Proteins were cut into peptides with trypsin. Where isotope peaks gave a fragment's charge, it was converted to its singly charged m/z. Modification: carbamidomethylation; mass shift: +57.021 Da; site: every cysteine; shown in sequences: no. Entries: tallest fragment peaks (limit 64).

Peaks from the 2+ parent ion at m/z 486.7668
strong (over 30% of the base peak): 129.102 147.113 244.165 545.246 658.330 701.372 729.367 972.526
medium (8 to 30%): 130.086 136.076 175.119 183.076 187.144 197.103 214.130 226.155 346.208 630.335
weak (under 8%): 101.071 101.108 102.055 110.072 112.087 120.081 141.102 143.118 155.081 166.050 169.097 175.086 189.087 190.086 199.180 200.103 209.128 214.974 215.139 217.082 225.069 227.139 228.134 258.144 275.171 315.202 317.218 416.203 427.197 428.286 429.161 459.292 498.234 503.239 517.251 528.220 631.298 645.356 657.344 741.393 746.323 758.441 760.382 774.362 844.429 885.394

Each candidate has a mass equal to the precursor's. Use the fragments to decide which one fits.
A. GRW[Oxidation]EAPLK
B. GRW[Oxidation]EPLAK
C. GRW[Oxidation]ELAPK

Final answer: C, GRW[Oxidation]ELAPK.

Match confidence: 0.90
Assignments:
immonium K	101.108
immonium E	102.055
immonium R-NH3	112.087
y(1)-H2O	129.102
y(1)-NH3	130.086
internal-AP-CO	141.102
y(1)	147.113
internal-AP	169.097
b(2)-NH3	197.103
b(2)	214.130
y(2)-H2O	226.155
y(2)-NH3	227.139
y(2)	244.165
y(3)	315.202
b(3)	416.203
y(4)	428.286
a(4)	517.251
b(4)-NH3	528.220
b(4)	545.246
a(5)	630.335
b(5)	658.330
a(6)	701.372
b(6)	729.367
y(6)-H2O	741.393
precursor	972.526